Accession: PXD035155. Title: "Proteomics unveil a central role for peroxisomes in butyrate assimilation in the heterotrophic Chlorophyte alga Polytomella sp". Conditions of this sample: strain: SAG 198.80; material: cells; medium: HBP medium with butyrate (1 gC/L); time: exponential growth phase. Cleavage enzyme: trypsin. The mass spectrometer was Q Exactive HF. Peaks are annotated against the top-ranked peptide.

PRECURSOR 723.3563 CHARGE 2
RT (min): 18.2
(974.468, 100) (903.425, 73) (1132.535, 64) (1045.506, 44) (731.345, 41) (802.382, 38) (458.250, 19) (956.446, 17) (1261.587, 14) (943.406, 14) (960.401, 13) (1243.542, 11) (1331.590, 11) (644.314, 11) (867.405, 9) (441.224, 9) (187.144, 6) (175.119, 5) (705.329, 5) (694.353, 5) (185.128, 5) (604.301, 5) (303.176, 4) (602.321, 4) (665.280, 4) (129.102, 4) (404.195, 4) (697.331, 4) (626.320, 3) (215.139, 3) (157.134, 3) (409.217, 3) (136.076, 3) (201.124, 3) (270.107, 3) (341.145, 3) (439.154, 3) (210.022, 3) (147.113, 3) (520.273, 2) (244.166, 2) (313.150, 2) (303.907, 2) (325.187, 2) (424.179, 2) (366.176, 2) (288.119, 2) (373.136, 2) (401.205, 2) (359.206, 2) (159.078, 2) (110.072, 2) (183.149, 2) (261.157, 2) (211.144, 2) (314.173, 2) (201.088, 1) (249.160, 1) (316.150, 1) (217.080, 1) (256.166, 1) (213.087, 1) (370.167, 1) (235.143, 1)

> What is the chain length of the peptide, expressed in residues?
14 residues long.

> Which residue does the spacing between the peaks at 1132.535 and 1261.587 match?
The peaks are 129.052 apart, matching glutamate (E) with residue mass 129.043.

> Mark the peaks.
175.119 = y1 +R; 458.250 = y3 +PW; 731.345 = y6 +SGE; 903.425 = y8 +TA; 974.468 = y9 +A; 1045.506 = y10 +A; 1132.535 = y11 +S; 1261.587 = y12 +E; 185.128 = b2 +LA; 314.173 = b3 +E; 401.205 = b4 +S; 441.224 = y3-17; 956.446 = y9-18; 626.320 = b7-18; 157.134 = a2; 201.088 = int AE; 217.080 = int ES; 270.107 = int AES-18; 288.119 = int AES

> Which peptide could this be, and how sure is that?
LAESAATASGEPWR (firm)

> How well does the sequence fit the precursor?
Theory gives m/z 723.3546; the error is then +2.3 ppm.

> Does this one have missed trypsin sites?
No site was missed.

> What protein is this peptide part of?
AB hydrolase-1 domain-containing protein (PPAR00522_LOCUS13068, A0A7S0YI64, Polytomella parva), residues 88 to 101.

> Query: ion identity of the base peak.
The peak at m/z 974.468 is assigned to y9, which represents the last 9 residues (ATASGEPWR), charge 1+.